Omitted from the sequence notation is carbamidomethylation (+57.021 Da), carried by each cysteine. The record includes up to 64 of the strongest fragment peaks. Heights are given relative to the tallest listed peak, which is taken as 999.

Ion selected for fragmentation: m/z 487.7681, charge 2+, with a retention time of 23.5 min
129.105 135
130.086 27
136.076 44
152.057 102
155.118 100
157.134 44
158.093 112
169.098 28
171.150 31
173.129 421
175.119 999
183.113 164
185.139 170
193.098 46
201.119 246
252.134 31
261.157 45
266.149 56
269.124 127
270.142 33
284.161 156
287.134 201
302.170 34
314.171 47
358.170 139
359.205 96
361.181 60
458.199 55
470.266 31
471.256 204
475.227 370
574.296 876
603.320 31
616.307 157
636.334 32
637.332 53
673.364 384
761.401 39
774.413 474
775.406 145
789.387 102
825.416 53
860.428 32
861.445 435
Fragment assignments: y_1 = 175.119; y_3 = 361.181; y_4 = 475.227; y_5 = 574.296; y_6 = 673.364; y_7 = 774.413; y_8 = 861.445; b_3 = 302.170; y_1-NH3 = 158.093; y_4-NH3 = 458.199; b_2-H2O = 183.113; b_3-H2O = 284.161; a_2 = 173.129
Peptide: LSTVVNADR
Probability correct: 99%
Could also be: none in contention
Modifications: none | Molecular formula: C40H71N13O15 | Share of listed intensity explained: 63% | Bond coverage: 7 of 8 | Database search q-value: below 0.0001 | Source protein: ABC transporter, ATP-binding/permease protein (BruAb2_0990, Q576R5) | Position in protein: 549-557 | Order not fixed by the main ion series: A7-D8

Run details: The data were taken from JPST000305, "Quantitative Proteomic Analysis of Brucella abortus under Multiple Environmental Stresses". The sample comes from Brucella abortus. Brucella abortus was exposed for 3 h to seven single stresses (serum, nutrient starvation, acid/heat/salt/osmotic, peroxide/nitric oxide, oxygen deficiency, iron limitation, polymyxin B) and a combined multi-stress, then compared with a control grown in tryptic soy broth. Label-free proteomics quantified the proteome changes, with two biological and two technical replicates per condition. Conditions of this sample: strain: 104-M; material: cells. Proteins were subjected to digestion with trypsin. What were the spectra measured on? Q Exactive.